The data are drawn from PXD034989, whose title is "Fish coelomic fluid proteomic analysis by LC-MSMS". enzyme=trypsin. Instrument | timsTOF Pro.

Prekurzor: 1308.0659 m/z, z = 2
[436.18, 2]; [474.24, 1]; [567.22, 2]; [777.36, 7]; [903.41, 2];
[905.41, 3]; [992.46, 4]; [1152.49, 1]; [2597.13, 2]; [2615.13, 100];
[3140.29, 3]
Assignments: 436.18 (y3 +C(+57.02)EK); 567.22 (y4 +M); 777.36 (y6 +PL); 905.41 (y8 +GA); 992.46 (y9 +S); 474.24 (b4); 903.41 (b9); 2615.13 (prec)
Top candidate: SLLC(+57.02)TDAAASTSC(+57.02)LGDSGAPLMC(+57.02)EK (90%)
Calculated mass: 2614.1383 Da; Error: -8.1 ppm; Bond coverage: 7 of 24; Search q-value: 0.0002; Observed mass: 2614.117 Da; Order not fixed by the main ion series: S1-C4, T5-A9, S10-D16, G18-A19, P20-L21, C23-K25